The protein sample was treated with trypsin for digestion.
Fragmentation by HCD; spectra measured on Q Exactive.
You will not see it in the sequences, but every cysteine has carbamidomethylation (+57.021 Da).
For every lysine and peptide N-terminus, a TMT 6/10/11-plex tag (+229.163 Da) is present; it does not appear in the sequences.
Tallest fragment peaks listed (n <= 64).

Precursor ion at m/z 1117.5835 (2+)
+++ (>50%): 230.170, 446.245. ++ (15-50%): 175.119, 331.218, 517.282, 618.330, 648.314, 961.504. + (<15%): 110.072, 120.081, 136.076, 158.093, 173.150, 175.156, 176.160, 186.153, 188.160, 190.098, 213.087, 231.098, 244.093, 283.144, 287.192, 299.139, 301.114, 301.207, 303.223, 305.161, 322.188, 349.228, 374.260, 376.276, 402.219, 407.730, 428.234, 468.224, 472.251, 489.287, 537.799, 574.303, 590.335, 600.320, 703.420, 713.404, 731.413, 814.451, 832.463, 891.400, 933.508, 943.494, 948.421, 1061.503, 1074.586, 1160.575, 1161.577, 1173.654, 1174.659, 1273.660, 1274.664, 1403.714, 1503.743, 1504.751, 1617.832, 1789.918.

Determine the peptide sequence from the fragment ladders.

The precursor, m/z 1117.5835 with charge state 2+, has neutral mass 2233.152 Da.

We read the y series from the C-terminus, starting from water plus a proton (19.018):
y1 175.119: +156.101 = R
y2 322.188: +147.069 = F
y4 648.314: +326.126 = possibly Y + Y
y6 891.400: +243.086 = perhaps D + Q, or E + N, or G + W (order unknown)
y7 948.421: +57.021 = G
y8 1061.503: +113.082 = L/I
y9 1160.575: +99.072 = V
y10 1273.660: +113.085 = L/I
y12 1503.743: +230.083 = perhaps E + T (order unknown)
Subtract the last y ion from the whole peptide (MH+): 730.42 = residues left unassigned

The b ladder begins at 1.007 (a proton) and is read from the N-terminus:
b1 331.218: +330.211 = T with the terminal +229.16
b2 446.245: +115.027 = possibly D
b3 517.282: +71.037 = A
b4 618.330: +101.048 = T
b5 731.413: +113.083 = L/I
b6 832.463: +101.050 = T
b7 961.504: +129.041 = E
b8 1074.586: +113.082 = L/I
b9 1173.654: +99.068 = V

Partial sequence: T{115.027}ATLTELVLG{243.086}{326.126}FR. I and L are not distinguished.

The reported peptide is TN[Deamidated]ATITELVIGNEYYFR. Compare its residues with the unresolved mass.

115.027 Da is N[Deamidated], whose residues add up to 115.027.
243.086 Da is NE, whose residues add up to 243.086.
326.126 Da is YY, whose residues add up to 326.127.
Calculated mass 2233.147 Da; observed 2233.152 Da.

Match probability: 0.99
Peaks accounted for: 175.12 is y1, 322.19 is y2, 648.31 is y4, 891.40 is y6, 948.42 is y7, 1061.50 is y8, 1160.58 is y9, 1273.66 is y10, 1503.74 is y12, 331.22 is b1, 446.25 is b2, 517.28 is b3, 618.33 is b4, 731.41 is b5, 832.46 is b6, 961.50 is b7, 1074.59 is b8, 1173.65 is b9, 158.09 is y1-NH3, 305.16 is y2-NH3, 468.22 is y3-NH3, 428.23 is b2-H2O, 600.32 is b4-H2O, 713.40 is b5-H2O, 814.45 is b6-H2O, 943.49 is b7-H2O, 303.22 is a1, 489.29 is a3, 590.34 is a4, 703.42 is a5, 933.51 is a7, 213.09 is int. TE-H2O, 231.10 is int. TE, 244.09 is int. NE, 301.11 is int. GNE, 120.08 is imm. F, 136.08 is imm. Y, 230.17 is tag ion, 1161.58 is y9+i, 1174.66 is b9+i, 1274.66 is y10+i, 1504.75 is y12+i